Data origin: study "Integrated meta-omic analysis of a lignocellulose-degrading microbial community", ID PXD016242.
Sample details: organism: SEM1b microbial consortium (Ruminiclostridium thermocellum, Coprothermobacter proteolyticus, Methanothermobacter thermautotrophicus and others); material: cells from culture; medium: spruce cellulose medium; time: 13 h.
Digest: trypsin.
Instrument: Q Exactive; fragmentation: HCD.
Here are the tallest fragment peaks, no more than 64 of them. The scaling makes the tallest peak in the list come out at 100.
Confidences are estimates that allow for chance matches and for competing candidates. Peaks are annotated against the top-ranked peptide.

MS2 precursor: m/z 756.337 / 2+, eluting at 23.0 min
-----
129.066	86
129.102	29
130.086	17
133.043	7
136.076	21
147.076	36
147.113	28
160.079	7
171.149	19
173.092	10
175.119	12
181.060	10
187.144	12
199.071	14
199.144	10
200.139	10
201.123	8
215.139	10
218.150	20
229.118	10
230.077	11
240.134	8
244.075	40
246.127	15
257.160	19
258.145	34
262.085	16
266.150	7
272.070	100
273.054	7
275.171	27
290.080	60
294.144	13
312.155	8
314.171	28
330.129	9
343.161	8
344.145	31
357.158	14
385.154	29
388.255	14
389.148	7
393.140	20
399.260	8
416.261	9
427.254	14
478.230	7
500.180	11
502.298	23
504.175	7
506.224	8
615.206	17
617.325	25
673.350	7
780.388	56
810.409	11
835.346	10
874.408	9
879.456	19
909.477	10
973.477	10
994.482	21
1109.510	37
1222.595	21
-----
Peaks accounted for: y1 at 147.113 | y2 at 275.171 | y3 at 388.255 | y4 at 502.298 | y5 at 617.325 | y6 at 780.388 | y7 at 879.456 | y8 at 994.482 | y9 at 1109.510 | y10 at 1222.595 | b2 at 290.080 | y1-H2O at 129.102 | y1-NH3 at 130.086 | y2-H2O at 257.160 | y2-NH3 at 258.145 | b2-H2O at 272.070 | b3-H2O at 385.154 | b4-H2O at 500.180 | b5-H2O at 615.206 | a2 at 262.085 | int LD-CO at 201.123 | int LD at 229.118 | int DN at 230.077 | int DDV at 330.129 | int DNI at 343.161 | int LDD at 344.145 | int C[+57.0215]LD at 389.148 | int YDN at 393.140 | int C[+57.0215]LDD at 504.175 | int YDNI at 506.224 | imm. C(cam) at 133.043 | imm. Y at 136.076
Assignment: EC[+57.0215]LDDVYDNIQK 0.99
Monoisotopic mass: 1510.6610 Da
Intensity explained: 60%
Bonds covered: 10 of 11
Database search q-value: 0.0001
Source protein: Type II secretion system F domain-containing protein (Cthe_1105, A3DEF8)
Location: 101-112
Protein's organism: Acetivibrio thermocellus
Measured neutral mass: 1510.659 Da
Order not fixed by the main ion series: E1-C2
Probable co-eluting peptide: VVDLIVHM[+15.9949]ASVDAK [z=2] - b2 at 199.144 | y2 at 218.150 | b3 at 314.171 | b4 at 427.254 | y8 at 874.408 | y9 at 973.477